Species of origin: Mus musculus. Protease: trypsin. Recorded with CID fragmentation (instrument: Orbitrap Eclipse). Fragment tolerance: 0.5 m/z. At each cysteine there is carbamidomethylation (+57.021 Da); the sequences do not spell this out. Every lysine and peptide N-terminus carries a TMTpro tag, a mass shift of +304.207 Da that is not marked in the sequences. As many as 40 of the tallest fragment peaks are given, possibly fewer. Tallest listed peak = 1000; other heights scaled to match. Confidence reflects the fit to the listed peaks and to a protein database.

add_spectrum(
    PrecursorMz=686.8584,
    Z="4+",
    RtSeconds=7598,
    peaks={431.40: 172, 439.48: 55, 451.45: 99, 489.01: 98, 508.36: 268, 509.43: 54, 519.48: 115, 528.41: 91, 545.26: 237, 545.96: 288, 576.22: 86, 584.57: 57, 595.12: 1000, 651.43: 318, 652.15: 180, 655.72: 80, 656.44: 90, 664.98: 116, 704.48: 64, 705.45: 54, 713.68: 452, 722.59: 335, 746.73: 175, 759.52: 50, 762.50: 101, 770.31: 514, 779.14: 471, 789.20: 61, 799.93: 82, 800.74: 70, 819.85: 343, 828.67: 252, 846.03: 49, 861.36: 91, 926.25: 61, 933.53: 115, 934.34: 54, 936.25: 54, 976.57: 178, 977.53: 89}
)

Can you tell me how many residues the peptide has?
Residue count: 20.

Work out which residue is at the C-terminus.
Residue: lysine (K).

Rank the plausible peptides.
ISAEGVDIVLDCLCGDNTGK (99%)

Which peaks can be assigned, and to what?
- y1, 451.45
- y2, 508.36
- y7^2, 528.41
- y9^2, 664.98
- y10^2, 722.59
- y11^2, 779.14
- y12^2, 828.67
- b5, 762.50
- b6^2, 431.40
- b7, 976.57
- b9^2, 595.12
- b10^2, 651.43
- b12^2, 789.20
- y14-H2O^2, 933.53
- y2+i, 509.43
- b7+i, 977.53

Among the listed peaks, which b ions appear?
b5, b6, b7, b9, b10 and b12.

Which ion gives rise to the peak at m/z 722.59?
The annotation at m/z 722.59 is y10^2, which stands for the last 10 residues (DCLCGDNTGK), charge 2+.

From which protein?
Synaptic vesicle membrane protein VAT-1 homolog-like (Vat1l, Q80TB8), residues 240 to 259 (other genes whose proteins hold it: 1).